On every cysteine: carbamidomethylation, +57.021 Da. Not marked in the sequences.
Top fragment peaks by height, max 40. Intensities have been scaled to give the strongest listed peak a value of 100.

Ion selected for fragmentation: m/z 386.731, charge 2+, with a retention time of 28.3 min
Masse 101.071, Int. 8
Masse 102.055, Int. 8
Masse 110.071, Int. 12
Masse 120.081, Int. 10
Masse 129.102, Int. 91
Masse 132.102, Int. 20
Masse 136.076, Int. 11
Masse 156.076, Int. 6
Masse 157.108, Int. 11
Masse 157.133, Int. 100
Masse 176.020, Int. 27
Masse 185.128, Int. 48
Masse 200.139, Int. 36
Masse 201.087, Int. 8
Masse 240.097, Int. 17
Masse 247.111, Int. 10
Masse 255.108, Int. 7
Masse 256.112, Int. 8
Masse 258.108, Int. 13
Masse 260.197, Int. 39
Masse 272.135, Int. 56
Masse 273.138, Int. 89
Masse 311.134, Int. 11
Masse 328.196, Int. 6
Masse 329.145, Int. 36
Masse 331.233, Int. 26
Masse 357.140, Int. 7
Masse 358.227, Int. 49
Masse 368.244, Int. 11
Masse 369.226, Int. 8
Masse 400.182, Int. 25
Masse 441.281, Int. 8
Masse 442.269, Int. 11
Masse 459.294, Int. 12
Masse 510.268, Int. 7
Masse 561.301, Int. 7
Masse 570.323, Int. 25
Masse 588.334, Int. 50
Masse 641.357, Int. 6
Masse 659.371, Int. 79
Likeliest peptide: LAEQAKL, probability 90%; alternatively LAEAGAKI, probability 10%
Monoisotopic mass: 771.4491 Da; Explained intensity: 58%; Bonds covered: 6 of 6; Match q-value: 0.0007; Neutral mass: 771.447 Da; Order not fixed by the main ion series: none
Annotated peaks for the first candidate: {"y1 +L": 132.102, "y2 +K": 260.197, "y3 +A": 331.233, "y4 +Q": 459.294, "y5 +E": 588.334, "y6 +A": 659.371, "b2 +LA": 185.128, "b6": 641.357, "y4-H2O": 441.281, "y4-NH3": 442.269, "y5-H2O": 570.323, "a2": 157.133, "int(AK)": 200.139, "int(AE)": 201.087, "int(EQ-H2O)": 240.097, "int(EQ)": 258.108, "int(AEQ-H2O)": 311.134, "int(QAK)": 328.196, "int(AEQ)": 329.145, "int(AEQA)": 400.182, "imm Q": 101.071, "imm E": 102.055}

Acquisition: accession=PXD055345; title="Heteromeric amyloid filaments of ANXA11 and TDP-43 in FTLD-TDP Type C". The sample was sourced from Homo sapiens. Sample conditions: material: prefrontal cortex, sarkosyl-insoluble filament extract; clinical group: FTLD-TDP type C; extract: sarkosyl-insoluble, chymotrypsin digest; fraction: 1. The peptides result from digestion with chymotrypsin. Instrument: Q Exactive Plus, HCD.